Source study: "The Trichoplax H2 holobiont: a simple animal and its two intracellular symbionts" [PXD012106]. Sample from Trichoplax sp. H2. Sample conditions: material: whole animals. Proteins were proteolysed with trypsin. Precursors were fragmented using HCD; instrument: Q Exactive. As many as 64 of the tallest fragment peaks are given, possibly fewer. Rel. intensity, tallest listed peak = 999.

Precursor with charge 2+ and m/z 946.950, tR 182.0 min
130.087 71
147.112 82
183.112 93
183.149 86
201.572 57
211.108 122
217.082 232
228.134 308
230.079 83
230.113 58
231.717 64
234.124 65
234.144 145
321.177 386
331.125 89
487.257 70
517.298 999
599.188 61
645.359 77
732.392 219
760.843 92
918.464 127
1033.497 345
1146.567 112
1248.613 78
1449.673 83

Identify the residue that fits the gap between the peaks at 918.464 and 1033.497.
The residue matching the gap of 115.033 is aspartate (D), residue mass 115.027.

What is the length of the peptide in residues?
Its length is 17 residues.

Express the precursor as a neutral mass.
Computed: 1891.885 Da. Method: (m/z − 1.00728) × 2.

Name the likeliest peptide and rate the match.
1. INDTSDTLDWSQPVSSK | almost certain

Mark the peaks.
517.30: y5 | 321.18: y3 | 1033.50: y9 | 228.13: b2 | 217.08: internal-DT | 732.39: y7 | 234.14: y2 | 918.46: y8 | 211.11: b2-NH3 | 1146.57: y10 | 331.13: internal-NDT | 1449.67: y13 | 230.08: internal-ND | 147.11: y1 | 645.36: y6 | 130.09: y1-NH3

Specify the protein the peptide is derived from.
RAVE complex protein Rav1 C-terminal domain-containing protein (TRIADDRAFT_54433, B3RS08, Trichoplax adhaerens), residues 2062 to 2078.

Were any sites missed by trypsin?
None present.